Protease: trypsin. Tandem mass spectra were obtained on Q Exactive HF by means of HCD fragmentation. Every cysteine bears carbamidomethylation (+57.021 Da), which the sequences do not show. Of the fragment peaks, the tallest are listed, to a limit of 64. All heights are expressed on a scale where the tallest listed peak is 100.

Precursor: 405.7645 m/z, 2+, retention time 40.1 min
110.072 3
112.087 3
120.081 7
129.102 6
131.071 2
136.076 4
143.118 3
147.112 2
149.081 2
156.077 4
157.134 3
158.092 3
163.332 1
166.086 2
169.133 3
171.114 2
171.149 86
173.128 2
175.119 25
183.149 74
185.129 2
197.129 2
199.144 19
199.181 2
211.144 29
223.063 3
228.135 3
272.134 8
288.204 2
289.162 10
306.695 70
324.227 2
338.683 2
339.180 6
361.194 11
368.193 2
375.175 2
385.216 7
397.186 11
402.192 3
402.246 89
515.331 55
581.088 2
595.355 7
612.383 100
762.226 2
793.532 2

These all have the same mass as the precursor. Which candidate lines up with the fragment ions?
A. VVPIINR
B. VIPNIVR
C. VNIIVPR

A. Matched b and y fragment ions: 7 for A, 1 for B and 1 for C.

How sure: confident
Fragment assignments: {"175.119": "y1", "289.162": "y2", "402.246": "y3", "515.331": "y4", "612.383": "y5", "306.695": "y5(2+)", "199.144": "b2", "158.092": "y1-17", "272.134": "y2-17", "385.216": "y3-17", "595.355": "y5-17", "171.149": "a2", "169.133": "internal VP-28", "183.149": "internal PI-28", "197.129": "internal VP", "211.144": "internal PI", "228.135": "internal IN", "324.227": "internal PII", "112.087": "imm(R-17)"}